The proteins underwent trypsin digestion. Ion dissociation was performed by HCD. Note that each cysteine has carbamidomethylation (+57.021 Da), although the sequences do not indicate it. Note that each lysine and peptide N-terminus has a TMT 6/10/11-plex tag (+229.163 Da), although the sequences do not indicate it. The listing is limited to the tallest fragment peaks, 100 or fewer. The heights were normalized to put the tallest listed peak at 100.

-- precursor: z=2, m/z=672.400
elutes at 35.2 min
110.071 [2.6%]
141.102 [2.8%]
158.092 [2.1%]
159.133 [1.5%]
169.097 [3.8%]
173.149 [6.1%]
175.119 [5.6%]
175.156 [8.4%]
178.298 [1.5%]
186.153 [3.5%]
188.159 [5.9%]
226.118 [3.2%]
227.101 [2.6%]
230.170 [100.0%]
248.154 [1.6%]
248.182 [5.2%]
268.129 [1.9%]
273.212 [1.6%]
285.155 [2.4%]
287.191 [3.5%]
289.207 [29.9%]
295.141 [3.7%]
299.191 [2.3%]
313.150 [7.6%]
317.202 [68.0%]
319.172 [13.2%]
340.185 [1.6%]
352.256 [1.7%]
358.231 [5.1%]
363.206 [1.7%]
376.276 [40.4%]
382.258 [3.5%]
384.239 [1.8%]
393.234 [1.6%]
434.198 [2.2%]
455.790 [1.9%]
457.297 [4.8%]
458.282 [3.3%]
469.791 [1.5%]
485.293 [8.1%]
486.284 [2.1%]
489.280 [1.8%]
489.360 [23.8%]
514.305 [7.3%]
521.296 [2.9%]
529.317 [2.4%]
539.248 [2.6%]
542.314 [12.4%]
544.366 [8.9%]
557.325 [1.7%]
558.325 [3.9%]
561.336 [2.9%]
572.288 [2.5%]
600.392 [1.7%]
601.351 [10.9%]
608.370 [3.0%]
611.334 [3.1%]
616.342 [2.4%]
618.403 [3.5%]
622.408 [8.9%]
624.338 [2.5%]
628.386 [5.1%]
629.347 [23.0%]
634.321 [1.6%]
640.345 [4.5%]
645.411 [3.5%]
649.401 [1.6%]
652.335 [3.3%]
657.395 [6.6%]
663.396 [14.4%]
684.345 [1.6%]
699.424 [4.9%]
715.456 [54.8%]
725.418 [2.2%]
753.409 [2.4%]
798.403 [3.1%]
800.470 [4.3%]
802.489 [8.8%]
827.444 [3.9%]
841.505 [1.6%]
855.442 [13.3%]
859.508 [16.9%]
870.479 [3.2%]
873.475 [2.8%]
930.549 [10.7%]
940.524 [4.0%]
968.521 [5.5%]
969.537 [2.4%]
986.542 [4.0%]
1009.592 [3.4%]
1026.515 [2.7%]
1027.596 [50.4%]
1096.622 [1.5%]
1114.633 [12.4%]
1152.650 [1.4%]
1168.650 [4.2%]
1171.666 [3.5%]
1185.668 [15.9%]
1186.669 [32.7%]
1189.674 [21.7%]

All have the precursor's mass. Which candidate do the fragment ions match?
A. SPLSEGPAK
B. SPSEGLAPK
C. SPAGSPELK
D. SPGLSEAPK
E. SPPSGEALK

Choose C, SPAGSPELK. Matches among the b and y ions: 7 for A, 7 for B, 16 for C, 7 for D and 8 for E.

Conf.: near certain
Peak annotations:
230.170 → whole tag
317.202 → b1
715.456 → y4
1027.596 → y8
376.276 → y1
289.207 → a1
489.360 → y2
629.347 → b5
859.508 → y6
663.396 → precursor-H2O++
855.442 → b7
542.314 → b4
601.351 → a5
930.549 → y7
802.489 → y5
485.293 → b3
313.150 → internal-PAGS
514.305 → y8++
968.521 → b8
358.231 → y4++
457.297 → a3
940.524 → a8
827.444 → a7
169.097 → internal-PA
618.403 → y3
1009.592 → y8-H2O
226.118 → internal-PAG
611.334 → b5-H2O
141.102 → internal-PA-CO
227.101 → internal-PE
539.248 → internal-PAGSPE
600.392 → y3-H2O
340.185 → internal-PEL
393.234 → y5-NH3++
841.505 → y6-H2O